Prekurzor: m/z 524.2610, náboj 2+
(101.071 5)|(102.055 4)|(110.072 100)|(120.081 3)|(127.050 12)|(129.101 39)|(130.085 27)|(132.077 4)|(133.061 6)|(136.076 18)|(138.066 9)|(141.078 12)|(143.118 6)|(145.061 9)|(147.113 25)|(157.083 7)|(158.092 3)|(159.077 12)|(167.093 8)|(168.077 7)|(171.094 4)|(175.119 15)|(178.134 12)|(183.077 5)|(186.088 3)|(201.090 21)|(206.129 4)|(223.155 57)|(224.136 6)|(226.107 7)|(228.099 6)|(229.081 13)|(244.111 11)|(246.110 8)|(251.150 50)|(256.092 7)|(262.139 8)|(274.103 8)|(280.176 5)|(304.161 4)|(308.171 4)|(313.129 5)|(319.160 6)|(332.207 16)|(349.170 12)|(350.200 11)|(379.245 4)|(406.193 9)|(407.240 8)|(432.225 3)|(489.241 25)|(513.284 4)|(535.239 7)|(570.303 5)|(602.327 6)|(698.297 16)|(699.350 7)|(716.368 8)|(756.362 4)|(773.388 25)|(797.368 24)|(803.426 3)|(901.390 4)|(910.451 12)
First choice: HLVYE(cam)SDK
Probability: 80%
Competing matches: HLVYESD(cam)K 5%
The fragments leave the site open.
Species: Homo sapiens | Observed mass: 1046.507 Da
Labelled peaks (best match): {"147.11": "y1", "262.14": "y2", "349.17": "y3", "535.24": "y4", "698.30": "y5", "797.37": "y6", "910.45": "y7", "251.15": "b2", "513.28": "b4", "699.35": "b5", "901.39": "b7", "129.10": "y1-H2O", "130.09": "y1-NH3", "332.21": "b3-H2O", "223.16": "a2", "246.11": "internal-E(cam)S-CO", "256.09": "internal-E(cam)S-H2O", "274.10": "internal-E(cam)S", "110.07": "imm(H)", "136.08": "imm(Y)"}

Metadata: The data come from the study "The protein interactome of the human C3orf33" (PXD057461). Source species: Homo sapiens. The sample: strain: U2OS; material: cells; genotype: stable expression of 3xFlag-tagged C3orf33; treatment: anti-Flag affinity purification; medium: DMEM high glucose with 10% FBS; extract: anti-Flag bead eluate (3xFlag peptide competition). Digest: trypsin. The peptides were measured on Q Exactive.